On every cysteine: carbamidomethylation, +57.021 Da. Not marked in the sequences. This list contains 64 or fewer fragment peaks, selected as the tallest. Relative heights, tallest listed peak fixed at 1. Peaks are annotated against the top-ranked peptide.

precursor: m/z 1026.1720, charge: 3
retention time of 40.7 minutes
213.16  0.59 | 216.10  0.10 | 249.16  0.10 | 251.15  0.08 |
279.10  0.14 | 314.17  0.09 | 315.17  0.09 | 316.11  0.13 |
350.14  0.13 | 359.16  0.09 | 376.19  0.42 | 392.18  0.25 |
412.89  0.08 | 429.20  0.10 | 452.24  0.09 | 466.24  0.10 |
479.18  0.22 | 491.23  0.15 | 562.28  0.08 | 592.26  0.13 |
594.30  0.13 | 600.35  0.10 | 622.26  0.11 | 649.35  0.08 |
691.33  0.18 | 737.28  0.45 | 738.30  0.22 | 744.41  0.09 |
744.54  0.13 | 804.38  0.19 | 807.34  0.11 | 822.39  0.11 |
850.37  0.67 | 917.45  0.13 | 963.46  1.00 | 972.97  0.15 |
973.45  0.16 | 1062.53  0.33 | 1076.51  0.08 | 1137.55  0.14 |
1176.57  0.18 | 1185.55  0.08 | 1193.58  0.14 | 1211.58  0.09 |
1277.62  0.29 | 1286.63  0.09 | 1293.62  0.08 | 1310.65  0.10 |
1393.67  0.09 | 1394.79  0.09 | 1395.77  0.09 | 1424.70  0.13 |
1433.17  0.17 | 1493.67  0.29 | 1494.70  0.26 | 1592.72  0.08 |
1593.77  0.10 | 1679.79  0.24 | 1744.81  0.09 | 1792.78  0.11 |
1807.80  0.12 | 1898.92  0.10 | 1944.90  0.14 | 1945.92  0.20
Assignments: 376.19 (y_3); 491.23 (y_4); 622.26 (y_5); 737.28 (y_6); 850.37 (y_7); 963.46 (y_8); 1062.53 (y_9); 1176.57 (y_10); 1277.62 (y_11); 1493.67 (y_13); 1679.79 (y_15); 1944.90 (y_17); 972.97 (y_17²⁺); 1193.58 (y_21²⁺); 213.16 (b_2); 562.28 (b_5); 691.33 (b_6); 1293.62 (b_23²⁺); 359.16 (y_3-NH3); 216.10 (int(SQ)); 251.15 (int(IH)); 279.10 (int(YD)); 314.17 (int(AEI)); 315.17 (int(QSV)); 316.11 (int(DAE)); 350.14 (int(YDA)); 392.18 (int(LYD)); 429.20 (int(DAEI)); 466.24 (int(SQIH)); 479.18 (int(YDAE)); 1945.92 (y_17 iso1)
Peptide call: VLYDAEISQIHQSVTDTNVILS(+27.99)MDNSR
P(correct): 0.90
Elemental formula: C130H210N36O48S | Monoisotopic mass: 3075.4819 Da | Backbone bonds with an ion: 15 of 26 | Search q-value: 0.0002 | From protein: Keratin, type II cytoskeletal 2 epidermal (KRT2, P35908) | Protein positions: 315-341 | Measured neutral mass: 3075.494 Da | Stretches of unproven order: V1-L2, Y3-A5, I7-I10, H11-Q12, S13-V14, T15-D16, N25-R27

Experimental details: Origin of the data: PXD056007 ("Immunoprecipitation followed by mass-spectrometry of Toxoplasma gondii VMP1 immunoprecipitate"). The sample under study is from Toxoplasma gondii RH. The study identifies interaction partners of the Toxoplasma gondii protein VMP1. Anti-HA immunoprecipitates from parasites expressing auxin-degradable, HA-tagged VMP1 (not treated with auxin) were compared with immunoprecipitates from the untagged parental line, in three experiments each. Conditions of this sample: strain: RH TIR1; material: tachyzoites grown in human foreskin fibroblasts; genotype: parental (RHTIR1); treatment: no auxin (IAA); time: 48 h post-infection; extract: anti-HA immunoprecipitate. The proteins underwent trypsin digestion. Fragmentation: HCD; instrument: Q Exactive HF.